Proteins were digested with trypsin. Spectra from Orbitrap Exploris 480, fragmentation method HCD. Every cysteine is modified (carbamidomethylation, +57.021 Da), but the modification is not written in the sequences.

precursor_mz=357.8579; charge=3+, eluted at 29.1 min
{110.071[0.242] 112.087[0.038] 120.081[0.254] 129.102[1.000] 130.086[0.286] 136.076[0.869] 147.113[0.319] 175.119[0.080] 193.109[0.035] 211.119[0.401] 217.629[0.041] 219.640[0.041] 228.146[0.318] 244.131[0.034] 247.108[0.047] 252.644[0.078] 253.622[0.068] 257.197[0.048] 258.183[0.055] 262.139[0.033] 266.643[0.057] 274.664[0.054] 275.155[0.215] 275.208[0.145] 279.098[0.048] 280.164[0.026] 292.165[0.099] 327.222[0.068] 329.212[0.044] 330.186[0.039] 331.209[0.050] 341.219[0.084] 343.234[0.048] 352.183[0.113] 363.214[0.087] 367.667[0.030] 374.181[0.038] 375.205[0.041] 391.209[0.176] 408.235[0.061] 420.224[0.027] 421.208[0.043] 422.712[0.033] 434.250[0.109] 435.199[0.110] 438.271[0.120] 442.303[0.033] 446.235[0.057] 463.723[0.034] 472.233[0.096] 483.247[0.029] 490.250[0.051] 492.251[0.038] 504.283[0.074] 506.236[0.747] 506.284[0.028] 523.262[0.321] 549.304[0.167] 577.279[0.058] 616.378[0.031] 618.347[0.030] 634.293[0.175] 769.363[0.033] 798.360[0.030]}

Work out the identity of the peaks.
y1 +K	147.113
y2 +K	275.208
y3 +Y	438.271
y3²⁺	219.640
y6²⁺ +YDQ	422.712
b2 +AR	228.146
b3 +Y	391.209
b4 +D	506.236
b4²⁺	253.622
b5 +Q	634.293
y1-H2O	129.102
y1-NH3	130.086
y2-H2O	257.197
y2-NH3	258.183
y4-NH3	549.304
y4-NH3²⁺	275.155
y7-NH3²⁺	492.251
b2-NH3	211.119
b3-NH3	374.181
a3	363.214
parent-NH3³⁺	352.183
internal YD	279.098
internal YK	292.165
internal QYK	420.224
internal RYD	435.199
imm R-NH3	112.087
imm Y	136.076

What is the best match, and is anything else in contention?
  ARYDQYKK - 0.99

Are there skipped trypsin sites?
missed=2; after R2 and K7.